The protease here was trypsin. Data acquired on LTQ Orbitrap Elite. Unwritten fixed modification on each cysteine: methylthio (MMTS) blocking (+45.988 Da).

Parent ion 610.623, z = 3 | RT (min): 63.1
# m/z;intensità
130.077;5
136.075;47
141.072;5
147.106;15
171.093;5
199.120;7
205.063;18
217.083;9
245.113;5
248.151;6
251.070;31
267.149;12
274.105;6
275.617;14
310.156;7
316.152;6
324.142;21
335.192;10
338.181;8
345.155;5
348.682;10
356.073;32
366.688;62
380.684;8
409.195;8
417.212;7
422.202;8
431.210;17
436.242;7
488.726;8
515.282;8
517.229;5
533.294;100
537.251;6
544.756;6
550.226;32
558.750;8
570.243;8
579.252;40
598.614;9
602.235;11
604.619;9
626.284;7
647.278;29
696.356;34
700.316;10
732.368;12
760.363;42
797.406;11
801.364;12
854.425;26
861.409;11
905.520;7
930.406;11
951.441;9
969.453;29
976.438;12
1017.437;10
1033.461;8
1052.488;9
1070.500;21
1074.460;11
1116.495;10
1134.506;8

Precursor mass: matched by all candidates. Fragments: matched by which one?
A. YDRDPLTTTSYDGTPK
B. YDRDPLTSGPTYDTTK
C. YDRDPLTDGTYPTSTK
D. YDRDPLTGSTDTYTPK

C
The matched b and y ions number 10 for A, 10 for B, 23 for C and 10 for D.

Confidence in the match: secure
Fragment matches: 136.075 is Imm-Y; 217.083 is TD internal; 267.149 is y5²⁺; 274.105 is TDG internal; 275.617 is b4²⁺; 324.142 is b5²⁺; 335.192 is y3; 348.682 is y6²⁺; 380.684 is b6²⁺; 422.202 is b7-H2O²⁺; 431.210 is b7²⁺; 436.242 is y4; 488.726 is b8²⁺; 515.282 is y5-H2O; 517.229 is b9²⁺; 533.294 is y5; 550.226 is b4; 558.750 is b10-H2O²⁺; 604.619 is prec-H2O³⁺; 647.278 is b5; 696.356 is y6; 732.368 is a6; 760.363 is b6; 797.406 is y7; 854.425 is y8; 861.409 is b7; 951.441 is y9-H2O; 969.453 is y9; 976.438 is b8; 1033.461 is b9; 1052.488 is y10-H2O; 1070.500 is y10; 1116.495 is b10-H2O; 1134.506 is b10